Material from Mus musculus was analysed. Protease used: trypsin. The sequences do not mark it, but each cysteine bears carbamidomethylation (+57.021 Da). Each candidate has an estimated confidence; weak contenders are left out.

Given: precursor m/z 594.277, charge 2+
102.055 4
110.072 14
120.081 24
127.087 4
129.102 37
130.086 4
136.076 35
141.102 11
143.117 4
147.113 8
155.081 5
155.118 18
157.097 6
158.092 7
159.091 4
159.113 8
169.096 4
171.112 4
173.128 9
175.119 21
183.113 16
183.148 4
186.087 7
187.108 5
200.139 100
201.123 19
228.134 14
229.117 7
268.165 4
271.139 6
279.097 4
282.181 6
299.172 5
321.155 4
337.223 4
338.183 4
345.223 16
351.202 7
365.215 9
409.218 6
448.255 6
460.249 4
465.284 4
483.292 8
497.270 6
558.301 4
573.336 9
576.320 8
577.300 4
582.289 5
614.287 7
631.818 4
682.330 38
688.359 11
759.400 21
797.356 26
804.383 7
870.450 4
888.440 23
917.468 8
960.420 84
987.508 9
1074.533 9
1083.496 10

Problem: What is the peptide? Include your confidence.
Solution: NIYDSWAYR (confidence 99%)

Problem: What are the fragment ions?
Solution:
ion	m/z
immonium Y	136.076
y1-NH3	158.092
immonium W	159.091
y1	175.119
a2	200.139
b2	228.134
int YD	279.097
y2-NH3	321.155
y2	338.183
y3	409.218
y5	682.330
y6	797.356
y7	960.420

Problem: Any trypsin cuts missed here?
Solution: No, none.

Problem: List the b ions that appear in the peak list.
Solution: b2.

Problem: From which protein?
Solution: Interleukin-10 receptor subunit beta (Il10rb, Q61190), residues 147 to 155 (not unique: other genes encoding it, 1).

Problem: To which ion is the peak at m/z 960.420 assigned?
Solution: m/z 960.420 is assigned as y7, that is, the last 7 residues (YDSWAYR), charge 1+.